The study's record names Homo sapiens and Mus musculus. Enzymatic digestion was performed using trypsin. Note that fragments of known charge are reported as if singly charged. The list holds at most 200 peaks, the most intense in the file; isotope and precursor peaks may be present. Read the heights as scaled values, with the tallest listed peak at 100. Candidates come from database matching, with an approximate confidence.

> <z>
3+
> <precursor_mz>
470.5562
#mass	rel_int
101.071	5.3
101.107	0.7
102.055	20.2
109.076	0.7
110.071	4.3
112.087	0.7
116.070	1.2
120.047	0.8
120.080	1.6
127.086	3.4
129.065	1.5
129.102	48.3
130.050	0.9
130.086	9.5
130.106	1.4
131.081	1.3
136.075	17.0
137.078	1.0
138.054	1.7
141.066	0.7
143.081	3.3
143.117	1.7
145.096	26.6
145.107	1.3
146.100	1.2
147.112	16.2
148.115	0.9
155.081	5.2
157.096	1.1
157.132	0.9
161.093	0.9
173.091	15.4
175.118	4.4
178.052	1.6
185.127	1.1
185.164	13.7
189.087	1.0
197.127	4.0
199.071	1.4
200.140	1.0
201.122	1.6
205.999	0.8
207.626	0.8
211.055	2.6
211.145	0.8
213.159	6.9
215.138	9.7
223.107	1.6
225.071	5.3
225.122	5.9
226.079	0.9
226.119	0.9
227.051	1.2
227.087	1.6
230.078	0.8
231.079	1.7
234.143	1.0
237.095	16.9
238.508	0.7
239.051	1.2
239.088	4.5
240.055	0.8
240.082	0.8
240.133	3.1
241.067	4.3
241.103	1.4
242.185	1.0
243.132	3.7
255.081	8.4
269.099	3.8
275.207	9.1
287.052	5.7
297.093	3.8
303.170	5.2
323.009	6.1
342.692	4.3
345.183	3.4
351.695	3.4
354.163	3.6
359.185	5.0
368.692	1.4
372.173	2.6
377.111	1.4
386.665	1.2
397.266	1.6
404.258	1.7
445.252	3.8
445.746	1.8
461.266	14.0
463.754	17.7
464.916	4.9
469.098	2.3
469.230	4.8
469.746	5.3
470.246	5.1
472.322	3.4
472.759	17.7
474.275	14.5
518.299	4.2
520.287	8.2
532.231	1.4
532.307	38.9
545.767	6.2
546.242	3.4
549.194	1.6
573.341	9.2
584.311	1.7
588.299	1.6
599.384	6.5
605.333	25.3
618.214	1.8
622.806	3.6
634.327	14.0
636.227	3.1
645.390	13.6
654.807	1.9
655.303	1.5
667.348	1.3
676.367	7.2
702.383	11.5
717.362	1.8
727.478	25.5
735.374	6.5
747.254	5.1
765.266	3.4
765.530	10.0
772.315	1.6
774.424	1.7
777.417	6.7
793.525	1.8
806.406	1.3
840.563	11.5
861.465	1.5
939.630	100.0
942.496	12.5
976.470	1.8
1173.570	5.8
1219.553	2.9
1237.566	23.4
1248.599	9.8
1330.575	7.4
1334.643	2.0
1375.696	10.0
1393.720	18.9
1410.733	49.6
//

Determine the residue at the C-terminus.
Lysine (K).

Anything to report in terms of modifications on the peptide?
Yes. Modification list: oxidation on M3.

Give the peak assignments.
y1-H2O (129.102) | y5 (532.307) | a2 (145.096) | y11 (1237.566) | E immonium (102.055) | y1 (147.112) | b2 (173.091) | y4 (461.266) | y6 (645.390) | y1-NH3 (130.086) | y2 (275.207) | y10++ (545.767) | y11-CH4SO (1173.570) | b2-H2O (155.081) | b7-H2O (747.254) | y12-CH4SO++ (622.806) | b7 (765.266) | b6 (636.227) | y11-H2O (1219.553) | y12++ (654.807) | b6-H2O (618.214) | y7 (774.424) | b5 (549.194) | y12++ isotope (655.303) | y8 (861.465) | int M[Oxidation]DN (377.111) | y1-H2O isotope (130.106) | a2 isotope (146.100) | y1 isotope (148.115) | K immonium (101.107)

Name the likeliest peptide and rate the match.
TAM[Oxidation]DNSEIAGEKK
Certainty: secure, 99%

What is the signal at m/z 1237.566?
The peak at m/z 1237.566 is the ion y11, which here means the last 11 residues (MDNSEIAGEKK), charge 1+.